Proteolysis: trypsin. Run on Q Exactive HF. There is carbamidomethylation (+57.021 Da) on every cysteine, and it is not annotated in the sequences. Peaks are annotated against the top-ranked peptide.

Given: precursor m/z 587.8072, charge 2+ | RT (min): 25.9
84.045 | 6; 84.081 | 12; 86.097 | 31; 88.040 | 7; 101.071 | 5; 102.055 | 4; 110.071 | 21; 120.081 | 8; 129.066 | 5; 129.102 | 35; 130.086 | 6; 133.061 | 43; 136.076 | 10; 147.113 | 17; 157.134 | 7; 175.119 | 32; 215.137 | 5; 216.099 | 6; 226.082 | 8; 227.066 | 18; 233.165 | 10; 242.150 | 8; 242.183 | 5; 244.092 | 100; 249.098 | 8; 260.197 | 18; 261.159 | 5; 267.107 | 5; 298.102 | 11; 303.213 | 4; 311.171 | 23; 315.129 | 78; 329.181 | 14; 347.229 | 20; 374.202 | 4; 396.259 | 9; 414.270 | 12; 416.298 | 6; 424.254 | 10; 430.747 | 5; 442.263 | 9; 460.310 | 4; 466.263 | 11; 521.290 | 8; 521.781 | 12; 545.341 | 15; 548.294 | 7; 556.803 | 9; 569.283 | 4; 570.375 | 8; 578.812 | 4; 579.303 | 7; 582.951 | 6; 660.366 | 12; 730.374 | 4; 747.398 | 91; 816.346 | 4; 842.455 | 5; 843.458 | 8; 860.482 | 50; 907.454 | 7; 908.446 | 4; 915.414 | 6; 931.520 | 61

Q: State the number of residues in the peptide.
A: Length: 10 residues.

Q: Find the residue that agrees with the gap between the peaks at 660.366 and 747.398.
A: Measured gap 87.032 versus residue mass 87.032: a match to serine (S).

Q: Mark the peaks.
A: immonium E-H2O (84.05), immonium K-NH3 (84.08), immonium L/I (86.10), a1 (88.04), immonium Q (101.07), immonium E (102.06), y1 (175.12), a2 (216.10), b2-H2O (226.08), b2-NH3 (227.07), b2 (244.09), b3-NH3 (298.10), y2 (303.21), b3 (315.13), y6++ (374.20), y3 (416.30), y7++ (430.75), y8++ (466.26), y9-H2O++ (521.29), y9-NH3++ (521.78), y4 (545.34), y5 (660.37), y6-NH3 (730.37), y6 (747.40), y7-NH3 (843.46), y7 (860.48), y8 (931.52)

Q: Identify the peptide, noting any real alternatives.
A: DQAISDEIKR (prob. 99%)

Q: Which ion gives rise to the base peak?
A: m/z 244.092 is labelled b2, which refers to the first 2 residues (DQ), charge 1+.